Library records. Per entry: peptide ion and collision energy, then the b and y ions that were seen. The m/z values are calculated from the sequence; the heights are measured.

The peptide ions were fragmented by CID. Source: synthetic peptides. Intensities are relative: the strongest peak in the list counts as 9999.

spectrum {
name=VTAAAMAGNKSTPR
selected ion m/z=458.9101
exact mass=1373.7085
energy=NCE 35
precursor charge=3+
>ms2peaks
175.119   210 [y1]
187.113   51 [y3^2]
201.123   1474 [b2]
272.160   313 [b3]
272.172   313 [y2]
294.677   40 [y5^2]
343.198   219 [b4]
373.219   121 [y3]
380.209   223 [y7^2]
414.235   199 [b5]
460.251   32 [y4]
481.248   563 [y9^2]
501.755   116 [b11^2]
516.766   1108 [y10^2]
545.275   260 [b6]
552.279   2364 [b12^2]
552.285   2364 [y11^2]
587.803   9999 [y12^2]
588.346   6938 [y5]
600.806   132 [b13^2]
616.312   373 [b7]
638.327   1831 [y13^2]
673.334   212 [b8]
702.389   10 [y6]
759.411   38 [y7]
787.377   36 [b9]
830.448   18 [y8]
915.472   3 [b10]
1002.504   6 [b11]
}

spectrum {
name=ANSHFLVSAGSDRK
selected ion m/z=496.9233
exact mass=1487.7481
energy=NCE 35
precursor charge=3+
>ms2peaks
147.113   51 [y1]
152.111   466 [y2^2]
186.087   1340 [b2]
205.593   22 [b4^2]
253.140   386 [y4^2]
273.119   810 [b3]
279.127   74 [b5^2]
281.651   2397 [y5^2]
303.214   4921 [y2]
317.169   2995 [y6^2]
335.669   281 [b6^2]
360.685   7216 [y7^2]
385.203   337 [b7^2]
410.178   1512 [b4]
410.220   1512 [y8^2]
418.241   1566 [y3]
428.719   603 [b8^2]
464.238   1406 [b9^2]
466.762   1965 [y9^2]
505.273   2417 [y4]
536.265   138 [b11^2]
540.296   4458 [y10^2]
557.247   566 [b5]
562.294   9999 [y5]
593.778   2059 [b12^2]
608.825   4233 [y11^2]
633.331   3100 [y6]
652.341   9286 [y12^2]
670.331   2342 [b6]
671.829   1802 [b13^2]
709.363   1533 [y13^2]
720.363   5522 [y7]
769.399   4333 [b7]
819.432   470 [y8]
856.431   1636 [b8]
927.468   471 [b9]
932.516   220 [y9]
984.490   136 [b10]
1071.522   67 [b11]
1079.584   84 [y10]
1186.549   284 [b12]
}

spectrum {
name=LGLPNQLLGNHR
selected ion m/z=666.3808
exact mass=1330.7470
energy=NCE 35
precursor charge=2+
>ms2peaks
284.197   275 [b3]
312.178   263 [y2]
355.209   19 [y6^2]
381.250   44 [b4]
419.238   48 [y7^2]
426.221   240 [y3]
476.260   208 [y8^2]
483.242   1915 [y4]
495.293   91 [b5]
524.786   9999 [y9^2]
579.325   160 [b11^2]
581.328   1542 [y10^2]
596.326   2817 [y5]
609.839   1020 [y11^2]
623.351   260 [b6]
709.410   879 [y6]
736.435   348 [b7]
837.469   524 [y7]
849.519   372 [b8]
906.541   105 [b9]
951.512   310 [y8]
1020.584   116 [b10]
1048.565   1185 [y9]
1157.643   263 [b11]
1161.649   17 [y10]
1218.670   3 [y11]
}